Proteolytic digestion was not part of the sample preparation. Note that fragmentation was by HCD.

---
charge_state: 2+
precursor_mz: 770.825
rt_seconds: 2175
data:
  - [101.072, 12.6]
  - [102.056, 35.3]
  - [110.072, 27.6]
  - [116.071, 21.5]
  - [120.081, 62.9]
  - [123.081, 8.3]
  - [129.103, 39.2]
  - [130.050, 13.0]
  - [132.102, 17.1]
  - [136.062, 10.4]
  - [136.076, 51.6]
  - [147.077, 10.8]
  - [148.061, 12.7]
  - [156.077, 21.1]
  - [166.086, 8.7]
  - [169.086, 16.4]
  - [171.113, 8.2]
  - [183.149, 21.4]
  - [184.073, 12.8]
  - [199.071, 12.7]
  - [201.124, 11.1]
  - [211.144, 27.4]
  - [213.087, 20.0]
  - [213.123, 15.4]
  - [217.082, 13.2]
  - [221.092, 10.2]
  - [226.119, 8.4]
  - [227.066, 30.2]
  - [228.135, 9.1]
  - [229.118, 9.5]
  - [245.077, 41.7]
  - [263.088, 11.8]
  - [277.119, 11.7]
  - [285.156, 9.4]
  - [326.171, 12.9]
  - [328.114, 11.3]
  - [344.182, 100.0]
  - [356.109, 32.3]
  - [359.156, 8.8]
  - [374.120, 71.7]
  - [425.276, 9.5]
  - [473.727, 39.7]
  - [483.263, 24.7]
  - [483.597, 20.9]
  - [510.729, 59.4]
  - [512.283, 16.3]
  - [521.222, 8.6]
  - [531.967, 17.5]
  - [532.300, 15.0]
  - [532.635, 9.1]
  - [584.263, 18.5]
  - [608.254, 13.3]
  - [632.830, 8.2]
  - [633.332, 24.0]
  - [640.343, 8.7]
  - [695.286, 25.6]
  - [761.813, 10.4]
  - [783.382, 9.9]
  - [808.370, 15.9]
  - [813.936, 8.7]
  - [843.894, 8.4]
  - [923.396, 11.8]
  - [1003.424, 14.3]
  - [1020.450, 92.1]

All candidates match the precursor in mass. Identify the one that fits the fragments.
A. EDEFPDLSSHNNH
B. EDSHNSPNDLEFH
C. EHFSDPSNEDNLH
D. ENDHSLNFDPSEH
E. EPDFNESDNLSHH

A, i.e. EDEFPDLSSHNNH. Totals of matched b and y ions: 11 for A, 2 for B, 1 for C, 1 for D and 1 for E.

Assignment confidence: 99%
Fragment ions:
156.077,y1 +H
521.222,y4 +HNN
608.254,y5 +S
695.286,y6 +S
808.370,y7 +L
923.396,y8 +D
1020.450,y9 +P
510.729,y9(2+)
584.263,y10(2+) +F
245.077,b2 +ED
374.120,b3 +E
1003.424,y9-NH3
227.066,b2-H2O
356.109,b3-H2O
102.056,a1
217.082,a2
761.813,precursor-H2O(2+)
201.124,int LS
213.087,int PD
229.118,int DL
277.119,int EF
326.171,int PDL
110.072,imm(H)
120.081,imm(F)